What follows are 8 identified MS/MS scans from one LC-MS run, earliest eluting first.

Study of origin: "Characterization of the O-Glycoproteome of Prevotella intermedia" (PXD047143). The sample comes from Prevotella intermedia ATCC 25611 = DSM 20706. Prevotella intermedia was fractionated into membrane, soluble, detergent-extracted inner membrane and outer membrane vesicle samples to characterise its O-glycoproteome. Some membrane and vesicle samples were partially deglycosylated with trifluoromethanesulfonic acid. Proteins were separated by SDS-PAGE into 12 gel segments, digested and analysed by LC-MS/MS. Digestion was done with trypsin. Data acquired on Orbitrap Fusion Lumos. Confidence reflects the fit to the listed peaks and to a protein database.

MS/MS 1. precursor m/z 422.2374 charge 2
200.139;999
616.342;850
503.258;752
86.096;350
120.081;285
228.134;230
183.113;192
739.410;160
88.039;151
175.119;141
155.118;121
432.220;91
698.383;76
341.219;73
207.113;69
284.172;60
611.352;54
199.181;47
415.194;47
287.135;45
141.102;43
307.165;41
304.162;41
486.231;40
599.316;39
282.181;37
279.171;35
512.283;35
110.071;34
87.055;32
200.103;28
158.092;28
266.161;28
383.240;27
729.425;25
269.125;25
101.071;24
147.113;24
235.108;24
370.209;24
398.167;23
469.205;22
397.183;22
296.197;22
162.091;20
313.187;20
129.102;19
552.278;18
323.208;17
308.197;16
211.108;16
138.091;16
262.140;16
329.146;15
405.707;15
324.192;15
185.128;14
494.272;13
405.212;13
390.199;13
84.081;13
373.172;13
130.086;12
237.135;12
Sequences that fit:
1) NLIAQER [99%]
Identified fragments: 175.119 [y1]; 304.162 [y2]; 432.220 [y3]; 503.258 [y4]; 616.342 [y5]; 729.425 [y6]; 228.134 [b2]; 341.219 [b3]; 158.092 [y1-NH3]; 287.135 [y2-NH3]; 415.194 [y3-NH3]; 486.231 [y4-NH3]; 599.316 [y5-NH3]; 211.108 [b2-NH3]; 323.208 [b3-H2O]; 324.192 [b3-NH3]; 87.055 [a1]; 200.139 [a2]; 185.128 [int IA]; 200.103 [int AQ]; 313.187 [int IAQ]; 329.146 [int AQE]; 86.096 [L/I immonium]; 101.071 [Q immonium]
Probable co-eluting peptide: FSVEVHK, charge 2, m/z 423.23; its peaks: 147.113 [y1]; 235.108 [b2]; 284.172 [y2]; 383.240 [y3]; 512.283 [y4]; 611.352 [y5]; 698.383 [y6]

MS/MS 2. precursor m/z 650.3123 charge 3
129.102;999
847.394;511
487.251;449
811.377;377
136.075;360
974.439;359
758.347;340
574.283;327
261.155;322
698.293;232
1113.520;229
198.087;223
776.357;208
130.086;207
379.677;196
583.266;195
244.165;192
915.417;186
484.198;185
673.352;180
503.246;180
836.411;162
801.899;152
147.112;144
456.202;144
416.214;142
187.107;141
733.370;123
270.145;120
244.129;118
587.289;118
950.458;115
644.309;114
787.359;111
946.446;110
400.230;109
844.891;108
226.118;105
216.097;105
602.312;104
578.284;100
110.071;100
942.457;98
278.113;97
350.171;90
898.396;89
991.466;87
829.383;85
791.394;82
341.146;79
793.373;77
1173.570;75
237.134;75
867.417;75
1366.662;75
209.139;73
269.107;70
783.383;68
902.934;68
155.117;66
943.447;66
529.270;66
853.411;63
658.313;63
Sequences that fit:
1) GSAMHVDLYKAW[Oxidation]SPENK [99%]
Identified fragments: 147.112 [y1]; 261.155 [y2]; 487.251 [y4]; 244.129 [y4++]; 574.283 [y5]; 776.357 [y6]; 847.394 [y7]; 1366.662 [y11]; 733.370 [y12++]; 801.899 [y13++]; 867.417 [y14++]; 902.934 [y15++]; 946.446 [y16++]; 216.097 [b3]; 484.198 [b5]; 583.266 [b6]; 698.293 [b7]; 811.377 [b8]; 974.439 [b9]; 1173.570 [b11]; 587.289 [b11++]; 844.891 [b15++]; 129.102 [y1-H2O]; 130.086 [y1-NH3]; 758.347 [y6-H2O]; 379.677 [y6-H2O++]; 829.383 [y7-H2O]; 198.087 [b3-H2O]; 793.373 [b8-H2O]; 578.284 [b11-H2O++]; 456.202 [a5]; 783.383 [a8]; 644.309 [precursor-H2O+++]; 209.139 [int HV-CO]; 237.134 [int HV]; 269.107 [int MH]; 341.146 [int PEN]; 110.071 [H immonium]; 136.075 [Y immonium]

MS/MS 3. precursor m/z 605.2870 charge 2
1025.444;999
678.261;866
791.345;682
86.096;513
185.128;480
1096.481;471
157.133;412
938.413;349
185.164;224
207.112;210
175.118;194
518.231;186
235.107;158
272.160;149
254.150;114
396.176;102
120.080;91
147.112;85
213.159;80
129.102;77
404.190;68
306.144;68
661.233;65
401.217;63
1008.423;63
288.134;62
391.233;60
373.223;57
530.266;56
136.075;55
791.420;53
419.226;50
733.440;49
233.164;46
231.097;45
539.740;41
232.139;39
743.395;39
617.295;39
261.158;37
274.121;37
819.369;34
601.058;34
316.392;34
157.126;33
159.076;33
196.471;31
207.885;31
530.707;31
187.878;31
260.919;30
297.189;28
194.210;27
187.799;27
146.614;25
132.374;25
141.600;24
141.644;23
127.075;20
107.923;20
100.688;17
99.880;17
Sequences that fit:
1) IASFIC[Carbamidomethyl]NNDR [99%]
Identified fragments: 175.118 [y1]; 404.190 [y3]; 518.231 [y4]; 678.261 [y5]; 791.345 [y6]; 396.176 [y6++]; 938.413 [y7]; 1025.444 [y8]; 1096.481 [y9]; 185.128 [b2]; 272.160 [b3]; 419.226 [b4]; 661.233 [y5-NH3]; 1008.423 [y8-NH3]; 539.740 [y9-H2O++]; 254.150 [b3-H2O]; 401.217 [b4-H2O]; 157.133 [a2]; 391.233 [a4]; 159.076 [int AS]; 207.112 [int SF-CO]; 233.164 [int FI-CO]; 235.107 [int SF]; 261.158 [int FI]; 274.121 [int IC[Carbamidomethyl]]; 288.134 [int ASF-H2O]; 306.144 [int ASF]; 86.096 [L/I immonium]; 120.080 [F immonium]

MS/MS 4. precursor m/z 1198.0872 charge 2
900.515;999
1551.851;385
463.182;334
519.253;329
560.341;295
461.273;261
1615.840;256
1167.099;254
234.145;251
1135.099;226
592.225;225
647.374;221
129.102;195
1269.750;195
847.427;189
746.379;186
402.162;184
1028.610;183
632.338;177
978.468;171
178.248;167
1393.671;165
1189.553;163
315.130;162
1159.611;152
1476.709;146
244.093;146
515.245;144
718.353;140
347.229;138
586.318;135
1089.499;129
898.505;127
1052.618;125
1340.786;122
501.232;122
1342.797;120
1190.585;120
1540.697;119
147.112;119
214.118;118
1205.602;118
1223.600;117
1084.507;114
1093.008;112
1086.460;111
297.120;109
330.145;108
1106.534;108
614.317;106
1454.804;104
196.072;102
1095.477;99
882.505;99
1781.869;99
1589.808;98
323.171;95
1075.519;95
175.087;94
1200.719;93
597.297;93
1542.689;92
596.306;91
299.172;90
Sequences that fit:
1) LSNEAVQIM[Oxidation]STVQMTNLGNNSK [99%]
Identified fragments: 147.112 [y1]; 234.145 [y2]; 519.253 [y5]; 632.338 [y6]; 746.379 [y7]; 847.427 [y8]; 978.468 [y9]; 1106.534 [y10]; 1205.602 [y11]; 1393.671 [y13]; 1540.697 [y14]; 1781.869 [y16]; 515.245 [b5]; 614.317 [b6]; 1190.585 [b11]; 129.102 [y1-H2O]; 1089.499 [y10-NH3]; 1476.709 [y14-CH4SO]; 596.306 [b6-H2O]; 597.297 [b6-NH3]; 586.318 [a6]; 1189.553 [precursor-NH3++]; 297.120 [int NEA-H2O]; 299.172 [int AVQ]; 315.130 [int NEA]; 402.162 [int SNEA]

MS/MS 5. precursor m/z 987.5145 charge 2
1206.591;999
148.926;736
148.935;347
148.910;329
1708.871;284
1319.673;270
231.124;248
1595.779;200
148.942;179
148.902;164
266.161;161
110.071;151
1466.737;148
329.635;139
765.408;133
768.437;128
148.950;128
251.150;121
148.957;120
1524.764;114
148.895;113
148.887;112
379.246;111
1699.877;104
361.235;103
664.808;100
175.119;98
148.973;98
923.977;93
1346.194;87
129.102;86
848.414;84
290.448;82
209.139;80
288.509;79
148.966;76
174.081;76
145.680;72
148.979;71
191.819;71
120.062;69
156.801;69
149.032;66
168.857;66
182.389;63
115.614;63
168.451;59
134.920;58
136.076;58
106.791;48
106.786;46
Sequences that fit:
1) KHLEFLPTQDC[Carbamidomethyl]LVAFR [90%]
Identified fragments: 175.119 [y1]; 765.408 [y6]; 1206.591 [y10]; 1319.673 [y11]; 1466.737 [y12]; 1595.779 [y13]; 1708.871 [y14]; 266.161 [b2]; 379.246 [b3]; 768.437 [b6]; 361.235 [b3-H2O]; 110.071 [H immonium]

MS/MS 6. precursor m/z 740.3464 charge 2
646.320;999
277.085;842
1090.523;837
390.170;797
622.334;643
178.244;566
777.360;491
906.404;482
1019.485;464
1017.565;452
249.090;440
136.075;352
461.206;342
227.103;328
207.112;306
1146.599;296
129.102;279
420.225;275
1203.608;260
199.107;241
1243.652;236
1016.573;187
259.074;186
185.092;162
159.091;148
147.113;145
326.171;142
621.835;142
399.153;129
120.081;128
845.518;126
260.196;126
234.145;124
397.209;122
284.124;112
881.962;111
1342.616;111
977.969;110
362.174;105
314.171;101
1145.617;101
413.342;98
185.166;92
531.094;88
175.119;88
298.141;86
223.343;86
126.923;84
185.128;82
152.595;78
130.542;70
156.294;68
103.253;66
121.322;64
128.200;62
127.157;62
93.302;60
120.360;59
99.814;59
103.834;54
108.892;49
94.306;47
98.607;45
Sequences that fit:
1) M[Oxidation]EIALEMPEWSK [99%]
Identified fragments: 147.113 [y1]; 234.145 [y2]; 420.225 [y3]; 646.320 [y5]; 777.360 [y6]; 906.404 [y7]; 1019.485 [y8]; 1090.523 [y9]; 1203.608 [y10]; 277.085 [b2]; 390.170 [b3]; 461.206 [b4]; 129.102 [y1-H2O]; 259.074 [b2-H2O]; 326.171 [b3-CH4SO]; 397.209 [b4-CH4SO]; 249.090 [a2]; 362.174 [a3]; 185.128 [int IA]; 199.107 [int PE-CO]; 227.103 [int PE]; 314.171 [int EIA]; 159.091 [W immonium]

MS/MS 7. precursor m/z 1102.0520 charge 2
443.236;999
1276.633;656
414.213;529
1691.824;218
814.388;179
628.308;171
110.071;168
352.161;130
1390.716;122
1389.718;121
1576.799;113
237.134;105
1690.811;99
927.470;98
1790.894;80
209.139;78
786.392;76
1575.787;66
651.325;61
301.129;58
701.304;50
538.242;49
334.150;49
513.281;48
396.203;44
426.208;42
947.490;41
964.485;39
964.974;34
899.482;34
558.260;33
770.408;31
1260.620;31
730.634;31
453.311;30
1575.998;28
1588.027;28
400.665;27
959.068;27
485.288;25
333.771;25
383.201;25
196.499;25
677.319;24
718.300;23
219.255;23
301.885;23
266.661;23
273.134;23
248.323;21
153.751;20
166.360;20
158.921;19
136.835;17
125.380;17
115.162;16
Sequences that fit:
1) LYHVDWIPTMYLIDPNGR [90%]
Identified fragments: 443.236 [y4]; 558.260 [y5]; 947.490 [y8]; 1276.633 [y11]; 1389.718 [y12]; 1575.787 [y13]; 1690.811 [y14]; 414.213 [b3]; 513.281 [b4]; 628.308 [b5]; 814.388 [b6]; 927.470 [b7]; 426.208 [y4-NH3]; 396.203 [b3-H2O]; 485.288 [a4]; 786.392 [a6]; 899.482 [a7]; 209.139 [int HV-CO]; 237.134 [int HV]; 273.134 [int YH-CO]; 301.129 [int YH]; 352.161 [int HVD]; 538.242 [int HVDW]; 110.071 [H immonium]; 1390.716 [y12 isotope]; 1576.799 [y13 isotope]

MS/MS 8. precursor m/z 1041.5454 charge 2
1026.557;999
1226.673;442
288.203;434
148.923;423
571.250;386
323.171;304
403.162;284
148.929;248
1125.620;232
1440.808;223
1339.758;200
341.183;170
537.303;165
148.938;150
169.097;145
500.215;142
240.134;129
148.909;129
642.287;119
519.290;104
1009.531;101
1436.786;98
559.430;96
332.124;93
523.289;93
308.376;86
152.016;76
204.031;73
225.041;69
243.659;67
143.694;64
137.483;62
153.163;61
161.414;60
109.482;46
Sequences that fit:
1) [Gln->pyro-Glu]-QGYAPAATVTVPAEAVAVDLR [90%]
Identified fragments: 288.203 [y2]; 1339.758 [y13]; 1440.808 [y14]; 332.124 [b3]; 403.162 [b4]; 500.215 [b5]; 571.250 [b6]; 642.287 [b7]; 240.134 [int APA]; 341.183 [int PAAT]